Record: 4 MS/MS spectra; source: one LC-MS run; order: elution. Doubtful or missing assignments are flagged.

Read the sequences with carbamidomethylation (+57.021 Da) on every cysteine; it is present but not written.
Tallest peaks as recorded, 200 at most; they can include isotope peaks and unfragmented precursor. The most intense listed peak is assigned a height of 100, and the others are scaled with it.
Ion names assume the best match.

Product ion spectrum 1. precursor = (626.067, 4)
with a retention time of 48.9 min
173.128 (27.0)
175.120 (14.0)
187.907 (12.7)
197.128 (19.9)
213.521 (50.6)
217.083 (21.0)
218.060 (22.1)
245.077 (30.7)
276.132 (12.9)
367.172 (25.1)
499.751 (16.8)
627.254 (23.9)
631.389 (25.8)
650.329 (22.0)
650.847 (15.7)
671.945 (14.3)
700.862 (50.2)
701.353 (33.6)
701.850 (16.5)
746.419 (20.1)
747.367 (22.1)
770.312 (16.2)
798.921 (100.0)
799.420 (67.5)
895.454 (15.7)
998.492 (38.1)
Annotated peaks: 175.120 -> y1 +R | 631.389 -> y5 | 746.419 -> y6 +D | 998.492 -> y8 +HD | 499.751 -> y8++ | 650.329 -> y11++ +TTV | 700.862 -> y12++ +T | 798.921 -> y14++ +PV | 218.060 -> b2 +GC | 197.128 -> internal VP | 799.420 -> y14++ isotope
Assignment: GCFQAEIVPVTTTVHDDK[Acetyl]GTKR (confidence 60%); GCFQAEIVPVTTTVHDDKGTK[Acetyl]R (confidence 30%)
Same sequence; the site is what is uncertain.

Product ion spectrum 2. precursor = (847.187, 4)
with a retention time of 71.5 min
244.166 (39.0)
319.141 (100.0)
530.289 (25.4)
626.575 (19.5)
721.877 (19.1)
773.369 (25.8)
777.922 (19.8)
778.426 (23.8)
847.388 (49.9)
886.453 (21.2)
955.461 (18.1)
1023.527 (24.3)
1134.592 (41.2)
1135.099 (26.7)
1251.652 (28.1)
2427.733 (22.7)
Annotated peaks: 244.166 -> y2 +PK | 530.289 -> y5 +SQA | 773.369 -> y7 +NE | 886.453 -> y8 +L | 777.922 -> y14++ | 1134.592 -> y21++ | 319.141 -> b3 +NGF | 778.426 -> y14++ isotope | 1135.099 -> y21++ isotope
Assignment: NGFIQSLKDDPSQSTNVLGEAKK[Acetyl]LNESQAPK (confidence 30%); NGFIQSLKDDPSQSTNVLGEAK[Acetyl]KLNESQAPK (confidence 30%)
Same sequence; the site is what is uncertain.

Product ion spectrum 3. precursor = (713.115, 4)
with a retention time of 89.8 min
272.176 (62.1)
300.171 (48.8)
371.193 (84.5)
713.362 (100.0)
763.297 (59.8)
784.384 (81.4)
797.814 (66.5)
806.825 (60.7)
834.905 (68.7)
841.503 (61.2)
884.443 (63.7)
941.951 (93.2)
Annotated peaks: 784.384 -> y12++ | 834.905 -> y13++ +T | 884.443 -> y14++ +V | 941.951 -> y15++ +D | 371.193 -> b3 +IQE
Assignment: IQEIIEQLDVTTSEYEK[Acetyl]EKLNER (confidence 40%); IQEIIEQLDVTTSEYEKEK[Acetyl]LNER (confidence 20%)
Same sequence; the site is what is uncertain.

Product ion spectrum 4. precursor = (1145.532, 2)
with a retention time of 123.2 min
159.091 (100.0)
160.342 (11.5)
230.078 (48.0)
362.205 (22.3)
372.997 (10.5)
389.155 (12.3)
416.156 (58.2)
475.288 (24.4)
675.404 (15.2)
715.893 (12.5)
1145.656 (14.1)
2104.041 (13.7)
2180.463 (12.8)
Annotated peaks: 362.205 -> y4 | 475.288 -> y5 +L | 675.404 -> y7 +SI | 230.078 -> b2 +DN | 416.156 -> b3 +W | 159.091 -> immonium W
Assignment: DNWVSFMDTM[Oxidation]LQMSILGSAK (confidence 35%); DNWVSFM[Oxidation]DTMLQMSILGSAK (confidence 30%); DNWVSFMDTMLQM[Oxidation]SILGSAK (confidence 25%)
Same sequence; the site is what is uncertain.

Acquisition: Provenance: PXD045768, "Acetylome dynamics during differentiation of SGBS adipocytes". The specimen is from Homo sapiens. The sample: strain: SGBS; material: differentiating adipocytes (cells); treatment: adipogenic differentiation; extract: acetyl-lysine immunoaffinity enriched peptides. The sample was digested using trypsin. The data come from Q Exactive HF.